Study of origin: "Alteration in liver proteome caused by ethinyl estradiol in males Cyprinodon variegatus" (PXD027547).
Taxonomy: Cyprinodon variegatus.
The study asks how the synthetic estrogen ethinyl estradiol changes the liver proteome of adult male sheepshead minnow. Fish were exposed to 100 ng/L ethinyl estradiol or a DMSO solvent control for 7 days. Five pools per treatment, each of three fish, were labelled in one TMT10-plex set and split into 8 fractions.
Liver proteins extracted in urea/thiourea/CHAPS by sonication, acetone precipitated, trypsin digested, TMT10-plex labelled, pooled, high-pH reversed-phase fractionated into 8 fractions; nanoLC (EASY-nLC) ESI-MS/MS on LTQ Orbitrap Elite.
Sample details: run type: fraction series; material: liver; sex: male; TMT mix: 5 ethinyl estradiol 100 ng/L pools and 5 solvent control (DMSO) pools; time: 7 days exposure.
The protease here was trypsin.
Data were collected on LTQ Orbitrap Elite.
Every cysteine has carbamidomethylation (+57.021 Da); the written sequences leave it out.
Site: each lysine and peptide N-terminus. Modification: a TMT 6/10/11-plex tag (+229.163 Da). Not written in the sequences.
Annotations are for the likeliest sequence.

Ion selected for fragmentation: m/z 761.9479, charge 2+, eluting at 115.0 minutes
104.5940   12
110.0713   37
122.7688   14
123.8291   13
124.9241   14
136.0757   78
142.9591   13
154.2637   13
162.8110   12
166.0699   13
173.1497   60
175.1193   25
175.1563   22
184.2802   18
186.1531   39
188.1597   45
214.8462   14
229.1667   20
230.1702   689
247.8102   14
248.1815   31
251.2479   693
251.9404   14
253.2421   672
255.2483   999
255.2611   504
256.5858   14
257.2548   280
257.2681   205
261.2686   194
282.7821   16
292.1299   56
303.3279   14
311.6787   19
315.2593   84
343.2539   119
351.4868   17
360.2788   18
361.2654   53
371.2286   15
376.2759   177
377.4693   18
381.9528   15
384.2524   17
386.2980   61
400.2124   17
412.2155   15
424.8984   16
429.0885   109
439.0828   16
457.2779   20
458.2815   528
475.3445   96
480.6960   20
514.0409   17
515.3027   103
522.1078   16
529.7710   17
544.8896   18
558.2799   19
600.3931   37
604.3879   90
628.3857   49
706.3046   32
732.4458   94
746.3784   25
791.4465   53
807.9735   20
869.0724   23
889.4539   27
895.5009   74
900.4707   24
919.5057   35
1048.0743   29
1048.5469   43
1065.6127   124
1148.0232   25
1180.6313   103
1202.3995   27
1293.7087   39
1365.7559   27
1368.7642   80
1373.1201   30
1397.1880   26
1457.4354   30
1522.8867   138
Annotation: {"y1 +K": 376.2759, "y2 +V": 475.3445, "y3 +E": 604.3879, "y4 +Q": 732.4458, "y5 +Y": 895.5009, "y7 +GI": 1065.6127, "y8 +N[Deamidated]": 1180.6313, "b1 +L": 343.2539, "b2 +N[Deamidated]": 458.2815, "b3 +G": 515.3027, "b4 +I": 628.3857, "b5 +Y": 791.4465, "b6 +Q": 919.5057, "b7 +E": 1048.5469, "a1": 315.2593, "a4": 600.3931, "prec": 1522.8867, "immonium Y": 136.0757, "intact tag": 230.1702}
Candidate peptides:
  LN[Deamidated]GIYQEVK, 99%
Share of listed intensity explained: 35%
Cleavages seen: 8 of 8
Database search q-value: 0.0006
Source protein: Zgc:162396 (A0A3Q2EH43)
Location: 157-165
Organism: Cyprinodon variegatus
Observed mass: 1521.881 Da
Stretches of unproven order: none